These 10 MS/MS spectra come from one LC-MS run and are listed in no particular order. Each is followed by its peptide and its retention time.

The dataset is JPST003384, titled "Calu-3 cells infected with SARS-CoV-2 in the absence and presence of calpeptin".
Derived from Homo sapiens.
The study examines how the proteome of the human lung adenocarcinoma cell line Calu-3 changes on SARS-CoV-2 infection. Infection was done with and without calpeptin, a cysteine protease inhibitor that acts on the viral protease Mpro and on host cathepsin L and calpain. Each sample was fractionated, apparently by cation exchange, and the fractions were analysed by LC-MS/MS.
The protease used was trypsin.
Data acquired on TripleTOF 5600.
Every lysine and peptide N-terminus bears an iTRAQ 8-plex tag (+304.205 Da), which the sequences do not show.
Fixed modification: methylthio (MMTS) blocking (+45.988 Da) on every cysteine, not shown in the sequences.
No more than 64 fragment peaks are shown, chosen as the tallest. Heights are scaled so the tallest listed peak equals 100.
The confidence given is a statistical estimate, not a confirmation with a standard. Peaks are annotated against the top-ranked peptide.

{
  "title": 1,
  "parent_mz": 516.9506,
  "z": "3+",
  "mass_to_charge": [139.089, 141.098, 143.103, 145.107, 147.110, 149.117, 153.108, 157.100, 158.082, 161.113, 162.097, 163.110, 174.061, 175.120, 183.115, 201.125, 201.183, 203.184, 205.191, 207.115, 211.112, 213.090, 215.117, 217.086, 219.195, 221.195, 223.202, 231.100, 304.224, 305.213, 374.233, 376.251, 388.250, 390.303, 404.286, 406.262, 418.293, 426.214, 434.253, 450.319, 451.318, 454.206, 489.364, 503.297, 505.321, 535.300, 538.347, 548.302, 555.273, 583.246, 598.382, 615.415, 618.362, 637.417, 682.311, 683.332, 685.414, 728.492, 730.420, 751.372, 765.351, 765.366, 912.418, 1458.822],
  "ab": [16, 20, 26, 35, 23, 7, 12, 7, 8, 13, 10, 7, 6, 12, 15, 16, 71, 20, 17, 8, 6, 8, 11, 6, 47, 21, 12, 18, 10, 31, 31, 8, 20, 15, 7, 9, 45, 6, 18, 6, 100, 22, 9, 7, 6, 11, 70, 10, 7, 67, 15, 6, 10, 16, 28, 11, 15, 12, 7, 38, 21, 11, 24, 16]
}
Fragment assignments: y1 +K = 451.318, y2 +S = 538.347, y3 +V = 637.417, y5²⁺ +TE = 434.253, y7²⁺ +EV = 548.302, b1 +C = 454.206, b2 +E = 583.246, b3 +V = 682.311, b5 +TE = 912.418, b4-H2O = 765.351, a1 = 426.214, whole tag = 305.213
Interpretation: CEVTEVSK, probability 90%
RT: 37.0 min

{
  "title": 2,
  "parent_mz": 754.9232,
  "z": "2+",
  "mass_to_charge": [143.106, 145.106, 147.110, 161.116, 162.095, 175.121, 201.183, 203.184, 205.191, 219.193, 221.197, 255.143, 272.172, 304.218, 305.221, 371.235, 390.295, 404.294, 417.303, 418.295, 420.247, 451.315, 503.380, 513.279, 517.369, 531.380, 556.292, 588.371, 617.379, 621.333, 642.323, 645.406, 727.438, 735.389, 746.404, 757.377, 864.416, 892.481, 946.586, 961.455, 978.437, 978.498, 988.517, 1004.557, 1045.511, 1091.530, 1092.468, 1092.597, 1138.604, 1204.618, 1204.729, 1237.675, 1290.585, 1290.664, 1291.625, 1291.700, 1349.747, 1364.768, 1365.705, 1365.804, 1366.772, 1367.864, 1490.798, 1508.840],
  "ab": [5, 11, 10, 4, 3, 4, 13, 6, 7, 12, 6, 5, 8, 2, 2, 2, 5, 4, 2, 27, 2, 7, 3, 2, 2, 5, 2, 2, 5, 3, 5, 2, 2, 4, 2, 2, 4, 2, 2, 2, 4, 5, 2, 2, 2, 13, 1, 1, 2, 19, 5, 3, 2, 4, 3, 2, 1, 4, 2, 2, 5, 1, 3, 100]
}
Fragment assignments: y1 +R = 175.121, y2 +P = 272.172, y3 +V = 371.235, y5 +SY = 621.333, y6 +N = 735.389, y7 +E = 864.416, y9 +LN = 1091.530, b1 +L = 418.295, b2 +L = 531.380, b7 = 1138.604, b8 +V = 1237.675, y2-NH3 = 255.143, y8-NH3 = 961.455, a1 = 390.295, a2 = 503.380, precursor-NH3²⁺ = 746.404, precursor = 1508.840
Interpretation: LLNENSYVPR, probability 99%
RT: 41.7 min

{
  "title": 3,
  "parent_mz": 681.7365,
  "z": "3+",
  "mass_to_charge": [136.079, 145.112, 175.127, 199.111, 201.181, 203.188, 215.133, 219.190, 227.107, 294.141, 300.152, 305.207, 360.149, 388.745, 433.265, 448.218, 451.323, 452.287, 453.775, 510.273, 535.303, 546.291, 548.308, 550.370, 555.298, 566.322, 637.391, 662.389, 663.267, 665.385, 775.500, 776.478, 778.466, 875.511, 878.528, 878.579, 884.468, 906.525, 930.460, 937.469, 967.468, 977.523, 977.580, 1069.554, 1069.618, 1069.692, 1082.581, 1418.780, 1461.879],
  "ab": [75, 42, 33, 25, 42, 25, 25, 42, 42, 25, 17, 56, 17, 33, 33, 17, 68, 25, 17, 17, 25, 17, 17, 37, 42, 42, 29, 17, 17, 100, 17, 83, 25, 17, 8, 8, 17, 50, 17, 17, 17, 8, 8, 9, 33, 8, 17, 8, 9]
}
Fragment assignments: y1 +K = 451.323, y4 +PEV = 776.478, y4²⁺ = 388.745, b1 +F = 452.287, b2 +N = 566.322, b3 +V = 665.385, b4 +L = 778.466, b5 +Q = 906.525, b6 +Y = 1069.618, b2-H2O = 548.308, a3 = 637.391
Interpretation: FNVLQYVVPEVK, probability 90%
RT: 60.6 min

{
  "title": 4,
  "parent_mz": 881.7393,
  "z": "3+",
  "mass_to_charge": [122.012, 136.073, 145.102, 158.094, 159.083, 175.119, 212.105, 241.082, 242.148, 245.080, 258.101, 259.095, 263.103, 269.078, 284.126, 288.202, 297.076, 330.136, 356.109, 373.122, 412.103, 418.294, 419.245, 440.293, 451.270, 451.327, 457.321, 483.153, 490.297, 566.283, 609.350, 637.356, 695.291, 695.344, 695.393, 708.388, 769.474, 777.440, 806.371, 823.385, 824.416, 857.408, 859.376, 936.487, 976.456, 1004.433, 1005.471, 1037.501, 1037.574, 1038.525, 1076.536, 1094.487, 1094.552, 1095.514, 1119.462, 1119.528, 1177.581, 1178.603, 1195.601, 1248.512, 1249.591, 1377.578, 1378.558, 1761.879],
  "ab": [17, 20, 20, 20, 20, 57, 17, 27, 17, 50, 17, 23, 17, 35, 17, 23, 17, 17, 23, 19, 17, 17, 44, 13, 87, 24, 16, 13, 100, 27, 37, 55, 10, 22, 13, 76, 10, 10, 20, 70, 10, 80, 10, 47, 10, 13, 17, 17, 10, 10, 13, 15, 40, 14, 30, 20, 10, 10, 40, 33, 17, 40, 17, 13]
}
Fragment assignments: y1 +R = 175.119, y2 +L = 288.202, y3 +Y = 451.270, y4 +D = 566.283, y5 +E = 695.344, y6 +Q = 823.385, y7 +I = 936.487, y9 +GT = 1094.552, y10 +T = 1195.601, b2 +NA = 490.297, b3 +F = 637.356, b4 +A = 708.388, b5 +C = 857.408, b8 +FDE = 1248.512, b9 +E = 1377.578, y1-NH3 = 158.094, y6-NH3 = 806.371, y9-H2O = 1076.536, y10-H2O = 1177.581, y11-NH3 = 1249.591, EE-H2O internal = 241.082, IQ internal = 242.148, DE internal = 245.080, EE internal = 259.095, FD internal = 263.103, CF-CO internal = 269.078, CF internal = 297.076, CFD internal = 412.103, imm Y = 136.073
Interpretation: NAFACFDEEATGTIQEDYLR, probability 99%
RT: 59.1 min

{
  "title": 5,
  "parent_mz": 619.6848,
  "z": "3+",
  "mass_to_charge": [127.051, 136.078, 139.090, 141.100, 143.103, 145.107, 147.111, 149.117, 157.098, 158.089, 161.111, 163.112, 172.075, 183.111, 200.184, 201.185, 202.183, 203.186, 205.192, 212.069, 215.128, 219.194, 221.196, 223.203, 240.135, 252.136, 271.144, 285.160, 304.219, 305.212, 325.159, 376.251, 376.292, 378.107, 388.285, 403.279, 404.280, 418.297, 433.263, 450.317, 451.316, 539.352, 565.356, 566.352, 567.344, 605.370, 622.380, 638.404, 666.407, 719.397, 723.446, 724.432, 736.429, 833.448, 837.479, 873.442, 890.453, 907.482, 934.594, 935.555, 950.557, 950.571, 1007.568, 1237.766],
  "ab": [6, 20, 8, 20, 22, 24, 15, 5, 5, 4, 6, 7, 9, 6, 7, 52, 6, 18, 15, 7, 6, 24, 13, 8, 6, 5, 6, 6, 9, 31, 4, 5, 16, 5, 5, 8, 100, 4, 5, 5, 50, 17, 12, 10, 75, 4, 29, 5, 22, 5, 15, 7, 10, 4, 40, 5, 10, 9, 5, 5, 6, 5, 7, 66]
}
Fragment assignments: y1 +K = 451.316, y2 +N = 565.356, y3 +G = 622.380, y4 +N = 736.429, y6 +GN = 907.482, b1 +V = 404.280, b2 +Y = 567.344, b3 +V = 666.407, b4 +G = 723.446, b5 +N = 837.479, b6 +L = 950.557, b7 +G = 1007.568, y4-NH3 = 719.397, y5-NH3 = 833.448, y6-NH3 = 890.453, a1 = 376.292, a2 = 539.352, VG internal = 157.098, imm Y = 136.078, whole tag = 305.212
Interpretation: VYVGNLGNNGNK, probability 99%
RT: 36.0 min

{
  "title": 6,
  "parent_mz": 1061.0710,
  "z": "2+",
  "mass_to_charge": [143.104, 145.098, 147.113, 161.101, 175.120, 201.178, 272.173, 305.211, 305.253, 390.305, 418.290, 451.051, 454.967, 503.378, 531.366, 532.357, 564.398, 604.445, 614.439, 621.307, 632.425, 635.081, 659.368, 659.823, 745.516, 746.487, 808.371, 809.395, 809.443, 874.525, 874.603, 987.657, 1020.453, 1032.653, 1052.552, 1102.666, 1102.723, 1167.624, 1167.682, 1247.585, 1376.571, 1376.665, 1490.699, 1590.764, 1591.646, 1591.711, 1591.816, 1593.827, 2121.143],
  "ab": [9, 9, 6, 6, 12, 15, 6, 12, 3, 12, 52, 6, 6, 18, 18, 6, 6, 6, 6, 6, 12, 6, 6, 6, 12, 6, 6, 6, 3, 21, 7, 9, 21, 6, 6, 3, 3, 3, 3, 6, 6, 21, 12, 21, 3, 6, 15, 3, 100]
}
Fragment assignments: y1 +R = 175.120, y7 = 808.371, y9 +PD = 1020.453, y11 +IN = 1247.585, y14 +TIE = 1590.764, b1 +L = 418.290, b3 +IT = 632.425, b4 +I = 745.516, b6 +EI = 987.657, a1 = 390.305, a2 = 503.378, a3 = 604.445, precursor-NH3²⁺ = 1052.552, precursor = 2121.143, whole tag = 305.211
Interpretation: LITIEINPDCAAITQR, probability 99%
RT: 58.3 min

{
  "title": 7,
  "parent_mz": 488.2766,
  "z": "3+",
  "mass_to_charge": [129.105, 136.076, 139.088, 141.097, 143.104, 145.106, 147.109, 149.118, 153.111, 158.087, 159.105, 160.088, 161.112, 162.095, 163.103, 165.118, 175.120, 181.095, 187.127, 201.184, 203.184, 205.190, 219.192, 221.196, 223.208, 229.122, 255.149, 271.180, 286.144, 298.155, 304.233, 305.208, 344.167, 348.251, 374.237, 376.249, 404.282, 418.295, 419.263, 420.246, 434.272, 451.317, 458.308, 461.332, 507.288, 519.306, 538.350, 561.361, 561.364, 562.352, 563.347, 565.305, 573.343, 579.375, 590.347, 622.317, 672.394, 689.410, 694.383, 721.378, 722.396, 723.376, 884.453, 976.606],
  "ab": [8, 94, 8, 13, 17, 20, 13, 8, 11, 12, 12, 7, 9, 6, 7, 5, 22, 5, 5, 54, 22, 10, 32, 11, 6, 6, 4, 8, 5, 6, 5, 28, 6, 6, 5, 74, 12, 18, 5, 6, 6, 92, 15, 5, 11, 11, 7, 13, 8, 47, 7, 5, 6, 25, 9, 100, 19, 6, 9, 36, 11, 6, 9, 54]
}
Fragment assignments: y1 +K = 451.317, y2 +Q = 579.375, b1 +A = 376.249, b2 +M = 507.288, b3 +D = 622.317, b4 +V = 721.378, b5 +Y = 884.453, y2-H2O = 561.364, y2-NH3 = 562.352, a1 = 348.251, imm Y = 136.076
Interpretation: AMDVYQK, probability 99%
RT: 34.0 min

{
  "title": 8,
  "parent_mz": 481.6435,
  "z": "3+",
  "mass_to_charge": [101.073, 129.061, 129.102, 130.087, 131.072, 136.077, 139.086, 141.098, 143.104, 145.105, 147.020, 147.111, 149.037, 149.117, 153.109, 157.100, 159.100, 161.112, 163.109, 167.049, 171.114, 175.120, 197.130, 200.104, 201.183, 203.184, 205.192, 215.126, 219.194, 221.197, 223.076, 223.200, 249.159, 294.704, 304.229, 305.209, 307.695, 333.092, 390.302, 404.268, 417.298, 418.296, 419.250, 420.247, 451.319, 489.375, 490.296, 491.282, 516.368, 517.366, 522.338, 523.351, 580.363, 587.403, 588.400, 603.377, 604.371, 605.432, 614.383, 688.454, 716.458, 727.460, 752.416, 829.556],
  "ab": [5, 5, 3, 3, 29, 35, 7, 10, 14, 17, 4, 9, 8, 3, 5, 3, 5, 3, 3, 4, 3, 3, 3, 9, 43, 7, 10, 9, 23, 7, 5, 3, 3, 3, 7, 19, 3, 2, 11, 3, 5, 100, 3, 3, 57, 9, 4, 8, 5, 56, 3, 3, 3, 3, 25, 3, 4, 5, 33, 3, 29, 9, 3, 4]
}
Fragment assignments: y1 +K = 451.319, y2 +Y = 614.383, y2²⁺ = 307.695, y3 +L = 727.460, b1 +L = 418.296, b2 +V = 517.366, b3 +A = 588.400, b4 +Q = 716.458, b5 +L = 829.556, a1 = 390.302, a2 = 489.375, VA internal = 171.114, AQ internal = 200.104, imm Q = 101.073, imm Y = 136.077
Interpretation: LVAQLYK, probability 99%
RT: 44.5 min

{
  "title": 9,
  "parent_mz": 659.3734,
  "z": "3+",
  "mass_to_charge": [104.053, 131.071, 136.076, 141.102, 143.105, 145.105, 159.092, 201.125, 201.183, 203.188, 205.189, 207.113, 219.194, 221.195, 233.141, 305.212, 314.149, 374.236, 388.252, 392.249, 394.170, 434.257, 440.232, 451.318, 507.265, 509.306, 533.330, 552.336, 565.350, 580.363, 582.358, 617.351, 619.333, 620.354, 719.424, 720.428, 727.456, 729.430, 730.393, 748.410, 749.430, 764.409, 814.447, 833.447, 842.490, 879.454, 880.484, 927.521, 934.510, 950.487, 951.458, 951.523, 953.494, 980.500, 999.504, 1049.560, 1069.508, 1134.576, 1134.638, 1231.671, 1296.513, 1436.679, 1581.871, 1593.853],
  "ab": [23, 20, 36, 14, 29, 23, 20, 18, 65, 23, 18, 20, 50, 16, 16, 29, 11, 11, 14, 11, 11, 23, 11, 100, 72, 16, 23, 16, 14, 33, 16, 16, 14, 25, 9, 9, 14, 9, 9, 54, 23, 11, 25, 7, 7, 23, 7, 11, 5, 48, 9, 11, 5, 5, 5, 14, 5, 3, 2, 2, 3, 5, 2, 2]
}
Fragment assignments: y1 +K = 451.318, y2 +E = 580.363, y4 +SF = 814.447, b1 +S = 392.249, b2 +D = 507.265, b3 +L = 620.354, b4 +Q = 748.410, b5 +M = 879.454, b6 +A = 950.487, b7 +V = 1049.560, b4-H2O = 730.393, b9-H2O = 1231.671, imm M = 104.053, whole tag = 305.212
Interpretation: SDLQMAVLSFEK, probability 99%
RT: 53.6 min

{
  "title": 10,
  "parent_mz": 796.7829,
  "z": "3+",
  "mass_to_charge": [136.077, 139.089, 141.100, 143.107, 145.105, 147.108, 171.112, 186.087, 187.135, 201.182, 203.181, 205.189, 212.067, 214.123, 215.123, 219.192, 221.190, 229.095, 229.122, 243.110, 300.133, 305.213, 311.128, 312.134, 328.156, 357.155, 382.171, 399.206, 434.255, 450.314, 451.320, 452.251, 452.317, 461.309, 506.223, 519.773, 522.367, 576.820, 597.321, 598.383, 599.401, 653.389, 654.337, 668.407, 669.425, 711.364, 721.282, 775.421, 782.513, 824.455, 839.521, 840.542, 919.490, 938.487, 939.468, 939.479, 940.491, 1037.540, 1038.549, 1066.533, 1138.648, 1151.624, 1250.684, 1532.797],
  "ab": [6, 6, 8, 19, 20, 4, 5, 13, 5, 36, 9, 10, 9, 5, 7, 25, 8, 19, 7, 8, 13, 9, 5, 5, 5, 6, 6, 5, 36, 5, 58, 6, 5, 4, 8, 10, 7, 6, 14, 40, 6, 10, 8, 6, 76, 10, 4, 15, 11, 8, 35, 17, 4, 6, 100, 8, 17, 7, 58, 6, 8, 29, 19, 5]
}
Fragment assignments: y1 +K = 451.320, y2 +F = 598.383, y3 +A = 669.425, y4 +I = 782.513, y5 +G = 839.521, y8 +NNA = 1138.648, b1 +E = 434.255, b2 +Y = 597.321, b3 +G = 654.337, b4 +G = 711.364, b5 +L = 824.455, b6 +D = 939.468, b7 +V = 1038.549, b8 +L = 1151.624, b9 +V = 1250.684, b12-NH3 = 1532.797, GL internal = 171.112, NA internal = 186.087, NN internal = 229.095, NAG internal = 243.110, imm Y = 136.077, whole tag = 305.213
Interpretation: EYGGLDVLVNNAGIAFK, probability 99%
RT: 57.5 min